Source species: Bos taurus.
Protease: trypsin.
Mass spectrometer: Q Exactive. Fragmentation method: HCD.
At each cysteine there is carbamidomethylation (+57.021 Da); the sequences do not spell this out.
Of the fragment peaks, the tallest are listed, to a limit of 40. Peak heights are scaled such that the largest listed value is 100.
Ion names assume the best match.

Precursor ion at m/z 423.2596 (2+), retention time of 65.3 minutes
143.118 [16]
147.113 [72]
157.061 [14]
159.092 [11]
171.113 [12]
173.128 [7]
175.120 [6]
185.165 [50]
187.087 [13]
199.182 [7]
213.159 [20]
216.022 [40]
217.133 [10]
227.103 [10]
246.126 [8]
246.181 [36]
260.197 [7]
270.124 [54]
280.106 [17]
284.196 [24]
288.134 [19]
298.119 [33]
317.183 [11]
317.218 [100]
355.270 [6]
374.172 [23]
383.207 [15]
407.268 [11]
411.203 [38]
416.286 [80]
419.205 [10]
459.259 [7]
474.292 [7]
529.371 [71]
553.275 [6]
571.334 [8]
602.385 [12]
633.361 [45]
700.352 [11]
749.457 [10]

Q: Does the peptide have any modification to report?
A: Negative.

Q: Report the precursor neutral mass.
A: That works out to 844.505 Da: (m/z − 1.00728) × 2.

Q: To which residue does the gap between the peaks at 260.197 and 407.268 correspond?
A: That is a gap of 147.071, so it matches phenylalanine (F) (residue mass 147.068).

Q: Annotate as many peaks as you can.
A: 147.113 -> y1, 260.197 -> y2, 407.268 -> y3, 633.361 -> y5, 317.183 -> y5²⁺, 213.159 -> b2, 185.165 -> a2, 374.172 -> internal-PEF

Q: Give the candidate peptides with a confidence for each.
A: VLPEFIK
Certainty: fairly confident
Could also be: none

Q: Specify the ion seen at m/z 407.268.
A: The ion observed at m/z 407.268 is y3. It represents the last 3 residues (FIK), charge 1+.

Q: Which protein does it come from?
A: Raftlin, lipid raft linker 1 (RFTN1, A0AAA9T9U8), residues 205 to 211.

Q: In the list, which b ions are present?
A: b2.

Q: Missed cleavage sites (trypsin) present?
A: Count: 0.